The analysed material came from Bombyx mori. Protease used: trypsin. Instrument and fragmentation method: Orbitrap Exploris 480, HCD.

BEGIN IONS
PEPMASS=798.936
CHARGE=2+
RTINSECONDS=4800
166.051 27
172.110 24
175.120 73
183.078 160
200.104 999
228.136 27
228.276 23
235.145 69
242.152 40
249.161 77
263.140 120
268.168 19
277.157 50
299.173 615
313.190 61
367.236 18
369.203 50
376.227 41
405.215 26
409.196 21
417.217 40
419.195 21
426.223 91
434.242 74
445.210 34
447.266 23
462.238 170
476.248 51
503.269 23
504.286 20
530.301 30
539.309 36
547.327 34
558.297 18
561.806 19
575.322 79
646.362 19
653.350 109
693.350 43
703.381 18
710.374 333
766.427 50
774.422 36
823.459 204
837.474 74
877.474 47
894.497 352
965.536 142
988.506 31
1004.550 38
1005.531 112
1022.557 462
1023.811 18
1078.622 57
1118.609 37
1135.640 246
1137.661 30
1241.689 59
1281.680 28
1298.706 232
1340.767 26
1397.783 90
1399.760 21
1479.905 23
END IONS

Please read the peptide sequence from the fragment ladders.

Taking the precursor at m/z 798.936 with its charge of 2+, we get a neutral mass of 1595.857 Da.

The y series is read from the C-terminus and starts from water plus a proton (19.018):
y1 175.120: +156.102 = R
y2 369.203: +194.083 = H(+57.02)
y3 426.223: +57.020 = G
y4 539.309: +113.086 = L/I
y5 653.350: +114.041 = N
y6 710.374: +57.024 = G
y7 823.459: +113.085 = L/I
y8 894.497: +71.038 = A
y9 1022.557: +128.060 = Q
y10 1135.640: +113.083 = L/I
y11 1298.706: +163.066 = Y
y12 1397.783: +99.077 = V
Spacing between the final y ion and MH+: 199.08 = a gap (could be A + Q, in either order)

The b-ion series, read from the N-terminus, with a start of 1.007 (one proton):
b2 200.104: +199.097 = a gap (could be A + Q, in either order)
b3 299.173: +99.069 = V
b4 462.238: +163.065 = Y
b5 575.322: +113.084 = L/I
b6 703.381: +128.059 = Q
b7 774.422: +71.041 = A

These singly charged ions give only part of the sequence: [199.097]VYLQALGNLGH[+57.0215]R. Any L could be I.

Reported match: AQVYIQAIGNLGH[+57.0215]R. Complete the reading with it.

199.097 = AQ (calculated 199.096)
The peptide's calculated mass is 1595.853 Da.

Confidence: 90%
Labelled peaks: a2 172.110; y1 175.120; b2-NH3 183.078; b2 200.104; QV internal 228.136; VY-CO internal 235.145; IQ internal 242.152; YI-CO internal 249.161; VY internal 263.140; YI internal 277.157; b3 299.173; IQA internal 313.190; y2 369.203; VYI internal 376.227; YIQ internal 405.215; y3-NH3 409.196; y3 426.223; a4 434.242; b4-NH3 445.210; b4 462.238; y9-NH3 2+ 503.269; QVYI internal 504.286; y4 539.309; a5 547.327; b5-NH3 558.297; b5 575.322; y5 653.350; y6-NH3 693.350; b6 703.381; y6 710.374; b7 774.422; y7 823.459; y8-NH3 877.474; y8 894.497; y9-NH3 1005.531; y9 1022.557; y10-NH3 1118.609; y10 1135.640; y11-NH3 1281.680; y11 1298.706; y12 1397.783